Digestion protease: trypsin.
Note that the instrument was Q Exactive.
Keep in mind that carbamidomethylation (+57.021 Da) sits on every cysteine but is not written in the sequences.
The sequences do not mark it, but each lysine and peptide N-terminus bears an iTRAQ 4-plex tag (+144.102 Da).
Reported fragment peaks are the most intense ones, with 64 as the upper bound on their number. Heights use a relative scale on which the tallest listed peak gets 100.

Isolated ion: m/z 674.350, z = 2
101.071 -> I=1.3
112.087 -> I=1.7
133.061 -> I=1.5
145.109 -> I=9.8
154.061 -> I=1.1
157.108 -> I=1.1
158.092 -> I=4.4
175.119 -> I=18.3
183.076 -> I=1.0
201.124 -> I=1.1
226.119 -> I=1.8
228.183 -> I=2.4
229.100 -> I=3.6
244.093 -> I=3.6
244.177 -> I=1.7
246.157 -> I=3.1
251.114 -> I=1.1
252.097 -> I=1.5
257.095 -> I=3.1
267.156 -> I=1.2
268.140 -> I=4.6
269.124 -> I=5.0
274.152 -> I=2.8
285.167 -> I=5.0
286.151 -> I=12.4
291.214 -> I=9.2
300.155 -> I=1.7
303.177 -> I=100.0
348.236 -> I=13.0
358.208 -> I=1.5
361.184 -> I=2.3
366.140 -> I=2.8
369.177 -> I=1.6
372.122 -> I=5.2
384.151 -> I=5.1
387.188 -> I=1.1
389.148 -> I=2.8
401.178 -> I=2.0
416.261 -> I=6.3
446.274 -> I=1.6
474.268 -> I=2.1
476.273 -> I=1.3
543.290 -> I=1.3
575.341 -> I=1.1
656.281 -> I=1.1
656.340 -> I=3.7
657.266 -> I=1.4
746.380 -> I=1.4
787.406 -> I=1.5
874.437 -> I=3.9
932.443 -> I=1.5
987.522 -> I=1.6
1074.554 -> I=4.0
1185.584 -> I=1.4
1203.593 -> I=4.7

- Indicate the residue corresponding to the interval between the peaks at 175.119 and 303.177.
  The residue matching the gap of 128.058 is glutamine (Q), residue mass 128.059.

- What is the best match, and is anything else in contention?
  - ESLSNAADLQR (confidence 0.99)

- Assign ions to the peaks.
  immonium Q 101.071
immonium R-NH3 112.087
tag ion 145.109
y1-H2O 157.108
y1-NH3 158.092
y1 175.119
SL internal 201.124
a1 246.157
b1 274.152
y2-H2O 285.167
y2-NH3 286.151
ADL internal 300.155
y2 303.177
b2 361.184
y3 416.261
a3 446.274
b3 474.268
b4-H2O 543.290
y6-NH3 656.340
b6 746.380
y7 787.406
y8 874.437
b8 932.443
y9 987.522
y10 1074.554

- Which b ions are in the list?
  b1, b2, b3, b6 and b8.